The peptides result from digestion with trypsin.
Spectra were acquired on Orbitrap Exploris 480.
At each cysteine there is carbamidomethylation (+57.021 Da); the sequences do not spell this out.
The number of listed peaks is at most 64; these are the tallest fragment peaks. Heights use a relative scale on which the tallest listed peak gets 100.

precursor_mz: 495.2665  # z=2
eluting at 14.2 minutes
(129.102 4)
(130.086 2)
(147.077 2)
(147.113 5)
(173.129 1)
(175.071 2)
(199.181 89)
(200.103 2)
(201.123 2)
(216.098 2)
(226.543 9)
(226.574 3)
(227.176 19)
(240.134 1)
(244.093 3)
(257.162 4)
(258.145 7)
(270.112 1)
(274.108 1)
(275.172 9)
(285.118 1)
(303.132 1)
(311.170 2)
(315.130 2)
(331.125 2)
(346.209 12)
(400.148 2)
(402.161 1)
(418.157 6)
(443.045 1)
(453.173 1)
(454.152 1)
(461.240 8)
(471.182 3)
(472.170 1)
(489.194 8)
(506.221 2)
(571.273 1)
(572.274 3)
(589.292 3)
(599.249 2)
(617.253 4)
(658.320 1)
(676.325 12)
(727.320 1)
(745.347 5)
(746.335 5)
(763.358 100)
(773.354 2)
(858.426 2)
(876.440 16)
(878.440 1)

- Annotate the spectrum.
  * 129.102 = y1-H2O
* 130.086 = y1-NH3
* 147.077 = int. SS-CO
* 147.113 = y1
* 173.129 = int. IS-CO
* 175.071 = int. SS
* 199.181 = a2
* 200.103 = int. AQ
* 201.123 = int. IS
* 216.098 = int. SQ
* 227.176 = b2
* 244.093 = int. QD
* 257.162 = y2-H2O
* 258.145 = y2-NH3
* 275.172 = y2
* 285.118 = int. SSQ-H2O
* 303.132 = int. SSQ
* 315.130 = int. QDA
* 331.125 = int. SQD
* 346.209 = y3
* 402.161 = int. SQDA
* 418.157 = int. SSQD
* 461.240 = y4
* 572.274 = y5-NH3
* 589.292 = y5
* 658.320 = y6-H2O
* 676.325 = y6
* 745.347 = y7-H2O
* 746.335 = y7-NH3
* 763.358 = y7
* 858.426 = y8-H2O
* 876.440 = y8

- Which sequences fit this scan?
  1) IISSQDAQK, very strong, 99%

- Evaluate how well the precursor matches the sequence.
  The calculated m/z equals 495.2667; accordingly, the error equals -0.5 ppm.